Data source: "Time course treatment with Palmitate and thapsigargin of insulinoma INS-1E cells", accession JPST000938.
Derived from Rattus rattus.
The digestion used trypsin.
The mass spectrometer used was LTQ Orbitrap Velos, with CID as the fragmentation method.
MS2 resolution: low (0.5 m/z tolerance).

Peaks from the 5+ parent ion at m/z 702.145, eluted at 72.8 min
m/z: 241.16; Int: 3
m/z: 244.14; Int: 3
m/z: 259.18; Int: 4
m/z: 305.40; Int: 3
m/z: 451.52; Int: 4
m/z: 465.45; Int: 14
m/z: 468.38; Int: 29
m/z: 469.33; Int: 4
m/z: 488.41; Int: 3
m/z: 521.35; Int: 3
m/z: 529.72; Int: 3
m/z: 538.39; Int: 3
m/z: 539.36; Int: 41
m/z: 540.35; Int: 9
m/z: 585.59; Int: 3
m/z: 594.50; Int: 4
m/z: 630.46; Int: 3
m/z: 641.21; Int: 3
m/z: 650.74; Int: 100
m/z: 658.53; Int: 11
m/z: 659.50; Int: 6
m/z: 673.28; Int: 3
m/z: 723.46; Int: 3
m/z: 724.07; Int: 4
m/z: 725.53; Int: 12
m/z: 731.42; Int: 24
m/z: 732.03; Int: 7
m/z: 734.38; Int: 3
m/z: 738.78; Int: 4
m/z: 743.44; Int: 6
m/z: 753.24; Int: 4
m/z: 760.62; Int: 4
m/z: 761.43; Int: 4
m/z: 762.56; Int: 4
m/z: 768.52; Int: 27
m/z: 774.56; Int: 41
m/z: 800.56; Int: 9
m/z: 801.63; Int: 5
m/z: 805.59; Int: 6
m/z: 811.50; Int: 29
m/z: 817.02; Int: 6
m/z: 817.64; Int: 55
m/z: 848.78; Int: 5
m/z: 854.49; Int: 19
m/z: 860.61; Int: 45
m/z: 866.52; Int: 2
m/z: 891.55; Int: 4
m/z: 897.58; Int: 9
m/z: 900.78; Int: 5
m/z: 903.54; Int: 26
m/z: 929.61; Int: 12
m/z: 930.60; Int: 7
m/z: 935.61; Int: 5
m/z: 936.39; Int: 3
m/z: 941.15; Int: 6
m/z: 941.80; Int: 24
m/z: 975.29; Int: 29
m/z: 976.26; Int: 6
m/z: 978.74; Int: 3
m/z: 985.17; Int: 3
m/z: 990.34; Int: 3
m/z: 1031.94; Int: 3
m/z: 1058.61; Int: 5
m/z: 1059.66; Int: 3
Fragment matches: y12++ at 975.29; y12+++ at 650.74; y14+++ at 731.42; y18+++ at 903.54; b1 at 468.38; b2 at 539.36; b4 at 800.56; b5 at 929.61; b5++ at 465.45; b6 at 1058.61; b2-H2O at 521.35; a3 at 658.53; y16-H2O+++ or y16-NH3+++ at 811.50; y4-H2O or y17-H2O+++ at 854.49; b1 isotope at 469.33; b2 isotope at 540.35; b4 isotope at 801.63; b5 isotope at 930.60; b6 isotope at 1059.66
ID: (itraq8)-YAFNEEEEELPEW(diox)FVQEEK(itraq8)QHR
Confidence in the match: 0.30
Observed mass: 3505.689 Da